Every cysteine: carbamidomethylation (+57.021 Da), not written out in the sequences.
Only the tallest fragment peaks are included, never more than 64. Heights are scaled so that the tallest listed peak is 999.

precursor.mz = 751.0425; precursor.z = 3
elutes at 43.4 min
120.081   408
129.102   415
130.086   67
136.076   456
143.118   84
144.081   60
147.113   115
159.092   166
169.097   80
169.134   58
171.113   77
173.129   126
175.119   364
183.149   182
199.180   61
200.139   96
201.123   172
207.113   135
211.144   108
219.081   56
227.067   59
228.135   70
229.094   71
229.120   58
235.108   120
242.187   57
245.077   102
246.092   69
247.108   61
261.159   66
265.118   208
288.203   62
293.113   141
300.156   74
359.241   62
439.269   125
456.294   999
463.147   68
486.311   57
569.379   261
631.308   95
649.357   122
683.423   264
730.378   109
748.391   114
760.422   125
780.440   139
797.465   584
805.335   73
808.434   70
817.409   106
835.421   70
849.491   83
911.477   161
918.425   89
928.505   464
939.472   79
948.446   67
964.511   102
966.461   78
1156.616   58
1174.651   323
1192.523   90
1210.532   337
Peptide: EYLKDVSMEDIMNNLPALR
Certainty: 99%
PTMs: none | Formula: C97H159N25O32S2 | Calculated mass: 2250.1024 Da | Precursor error: +1.4 ppm | Bond coverage: 14 of 18 | Residues whose order the peaks leave open: E1-Y2, L3-V6
Assigned peaks:
  136.076 imm. Y
  169.097 internal PA
  175.119 y1
  183.149 internal LP-28
  200.139 internal NL-28
  201.123 internal DI-28
  211.144 internal LP
  219.081 internal SM
  227.067 internal ED-18
  228.135 internal NL
  229.094 internal NN
  229.120 internal DI
  242.187 internal LK
  245.077 internal ED
  246.092 internal MN
  265.118 a2
  288.203 y2
  293.113 b2
  359.241 y3
  439.269 y4-17
  456.294 y4
  463.147 internal SMED
  569.379 y5
  631.308 b5-18
  683.423 y6
  730.378 b6-18
  748.391 b6
  780.440 y7-17
  797.465 y7
  817.409 b7-18
  835.421 b7
  911.477 y8-17
  928.505 y8
  948.446 b8-18
  966.461 b8
  1156.616 y10
  1192.523 b10-18
  1210.532 b10

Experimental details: The peptides result from digestion with trypsin. Run on Q Exactive HF, fragmented with HCD.